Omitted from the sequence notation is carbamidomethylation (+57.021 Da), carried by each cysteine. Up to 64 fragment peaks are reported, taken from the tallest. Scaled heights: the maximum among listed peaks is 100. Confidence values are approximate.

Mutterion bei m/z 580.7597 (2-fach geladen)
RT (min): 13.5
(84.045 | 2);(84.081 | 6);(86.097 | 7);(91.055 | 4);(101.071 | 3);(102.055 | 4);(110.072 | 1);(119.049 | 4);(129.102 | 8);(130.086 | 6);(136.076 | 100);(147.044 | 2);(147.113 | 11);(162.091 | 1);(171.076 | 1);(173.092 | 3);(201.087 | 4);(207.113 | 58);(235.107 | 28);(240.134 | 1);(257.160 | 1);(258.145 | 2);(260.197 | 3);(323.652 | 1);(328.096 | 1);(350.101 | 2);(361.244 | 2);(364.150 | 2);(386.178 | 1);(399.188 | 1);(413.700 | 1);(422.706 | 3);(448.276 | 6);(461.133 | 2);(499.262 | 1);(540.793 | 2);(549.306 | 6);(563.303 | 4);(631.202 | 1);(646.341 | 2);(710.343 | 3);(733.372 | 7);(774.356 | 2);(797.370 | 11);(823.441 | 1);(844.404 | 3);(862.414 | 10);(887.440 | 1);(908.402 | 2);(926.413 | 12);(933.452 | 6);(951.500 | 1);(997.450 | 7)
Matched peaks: 147.11 = y(1) | 260.20 = y(2) | 361.24 = y(3) | 448.28 = y(4) | 563.30 = y(5) | 710.34 = y(6) | 797.37 = y(7) | 399.19 = y(7)^2 | 926.41 = y(8) | 997.45 = y(9) | 235.11 = b(2) | 364.15 = b(3) | 129.10 = y(1)-18 | 130.09 = y(1)-17 | 646.34 = y(6)-64 | 733.37 = y(7)-64 | 862.41 = y(8)-64 | 908.40 = y(8)-18 | 933.45 = y(9)-64 | 207.11 = a(2) | 173.09 = internal AE-28 | 201.09 = internal AE | 350.10 = internal SM(ox)D | 84.05 = immonium E-18 | 84.08 = immonium K-17 | 86.10 = immonium L/I | 102.06 = immonium E | 136.08 = immonium Y
Matches:
- YAESM(ox)DSTIK: high
Mods: oxidation on M5
Calculated monoisotopic mass: 1159.5067 Da
Precursor error: -1.6 ppm
Matched intensity: 87%
Bond coverage: 9 of 9
Source protein: Homoserine dehydrogenase (Cthe_1376, A3DF79)

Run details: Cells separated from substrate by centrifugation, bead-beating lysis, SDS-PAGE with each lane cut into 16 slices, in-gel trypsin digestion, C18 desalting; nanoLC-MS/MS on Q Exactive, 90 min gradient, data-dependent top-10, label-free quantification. Conditions of this sample: organism: SEM1b microbial consortium (Ruminiclostridium thermocellum, Coprothermobacter proteolyticus, Methanothermobacter thermautotrophicus and others); material: cells from culture; medium: spruce cellulose medium; time: 23 h. Proteins were proteolysed with trypsin. Mass spectrometer: Q Exactive. Fragmentation method: HCD.